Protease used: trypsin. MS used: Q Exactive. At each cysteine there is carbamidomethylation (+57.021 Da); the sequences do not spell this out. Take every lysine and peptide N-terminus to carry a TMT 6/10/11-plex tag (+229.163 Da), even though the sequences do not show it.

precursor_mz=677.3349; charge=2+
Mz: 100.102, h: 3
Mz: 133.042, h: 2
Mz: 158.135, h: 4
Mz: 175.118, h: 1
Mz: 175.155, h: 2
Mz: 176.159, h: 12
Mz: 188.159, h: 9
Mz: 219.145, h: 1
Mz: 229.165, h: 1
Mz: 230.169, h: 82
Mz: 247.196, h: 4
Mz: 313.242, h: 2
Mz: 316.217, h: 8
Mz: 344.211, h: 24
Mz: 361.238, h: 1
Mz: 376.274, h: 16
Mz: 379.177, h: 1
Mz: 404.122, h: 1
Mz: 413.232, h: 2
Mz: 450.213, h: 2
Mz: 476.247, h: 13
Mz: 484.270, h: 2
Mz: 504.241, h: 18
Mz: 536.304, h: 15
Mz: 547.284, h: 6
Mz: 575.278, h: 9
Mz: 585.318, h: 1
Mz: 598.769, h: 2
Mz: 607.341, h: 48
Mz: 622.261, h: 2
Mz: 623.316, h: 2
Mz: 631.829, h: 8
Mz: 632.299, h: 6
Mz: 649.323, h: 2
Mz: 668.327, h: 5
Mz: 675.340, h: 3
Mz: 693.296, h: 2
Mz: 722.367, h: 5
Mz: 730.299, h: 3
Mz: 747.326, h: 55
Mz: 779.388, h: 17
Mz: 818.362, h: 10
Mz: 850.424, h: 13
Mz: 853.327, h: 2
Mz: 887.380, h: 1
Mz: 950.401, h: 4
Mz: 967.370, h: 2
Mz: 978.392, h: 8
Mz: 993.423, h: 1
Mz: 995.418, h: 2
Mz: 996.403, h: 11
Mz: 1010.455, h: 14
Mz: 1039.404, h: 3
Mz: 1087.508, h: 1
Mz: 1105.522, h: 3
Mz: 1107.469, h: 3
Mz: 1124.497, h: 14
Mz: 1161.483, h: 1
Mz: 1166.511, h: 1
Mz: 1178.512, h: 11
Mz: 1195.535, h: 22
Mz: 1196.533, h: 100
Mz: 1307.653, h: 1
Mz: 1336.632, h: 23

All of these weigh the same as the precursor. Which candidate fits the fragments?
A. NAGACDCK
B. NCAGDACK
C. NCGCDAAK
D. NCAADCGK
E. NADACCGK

B.

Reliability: 99%
Peaks accounted for: 230.169: cleaved tag, 747.326: b5, 607.341: y3, 344.211: b1, 504.241: b2, 779.388: y5, 376.274: y1, 536.304: y2, 1010.455: y7, 476.247: a2, 850.424: y6, 818.362: b6, 575.278: b3, 316.217: a1, 978.392: b7, 547.284: a3, 632.299: b4, 668.327: p-H2O^2+, 722.367: y4, 950.401: a7, 730.299: b5-NH3, 133.042: immonium C(cam), 993.423: y7-NH3, 404.122: internal CAGD